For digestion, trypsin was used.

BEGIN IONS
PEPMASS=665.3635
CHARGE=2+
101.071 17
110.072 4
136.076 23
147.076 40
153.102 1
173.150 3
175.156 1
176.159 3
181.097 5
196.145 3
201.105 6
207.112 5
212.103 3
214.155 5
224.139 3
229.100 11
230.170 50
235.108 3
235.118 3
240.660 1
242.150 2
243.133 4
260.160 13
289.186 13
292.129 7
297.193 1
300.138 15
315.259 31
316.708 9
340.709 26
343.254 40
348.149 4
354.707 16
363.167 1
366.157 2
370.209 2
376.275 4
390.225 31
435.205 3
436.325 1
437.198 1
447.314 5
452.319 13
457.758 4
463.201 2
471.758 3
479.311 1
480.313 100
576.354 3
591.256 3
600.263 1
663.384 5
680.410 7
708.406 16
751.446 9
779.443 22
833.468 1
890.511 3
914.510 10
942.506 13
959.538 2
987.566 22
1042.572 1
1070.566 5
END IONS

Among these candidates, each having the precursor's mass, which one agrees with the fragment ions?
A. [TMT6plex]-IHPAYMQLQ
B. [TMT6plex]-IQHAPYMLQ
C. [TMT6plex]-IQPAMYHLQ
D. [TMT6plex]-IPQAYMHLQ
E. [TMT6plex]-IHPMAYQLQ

E, which is [TMT6plex]-IHPMAYQLQ.

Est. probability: 99%
Identified fragments: b2 at 480.313 | whole tag at 230.170 | b1 at 343.254 | y1 at 147.076 | b5²⁺ at 390.225 | a1 at 315.259 | imm. Y at 136.076 | b5 at 779.443 | imm. Q at 101.071 | b4²⁺ at 354.707 | b4 at 708.406 | internal-PMA at 300.138 | y2 at 260.160 | b6 at 942.506 | a2 at 452.319 | internal-PM at 229.100 | a6 at 914.510 | a5 at 751.446 | internal-YQ at 292.129 | a4 at 680.410 | internal-PM-CO at 201.105 | internal-AY-CO at 207.112 | b7 at 1070.566 | y2-NH3 at 243.133 | imm. H at 110.072 | internal-PMAYQ at 591.256 | internal-HP at 235.118 | internal-AY at 235.108 | b6²⁺ at 471.758 | y3-H2O at 370.209 | internal-HPM at 366.157 | y2-H2O at 242.150 | internal-PMAY at 463.201 | internal-AYQ at 363.167 | internal-HPMA at 437.198 | a7 at 1042.572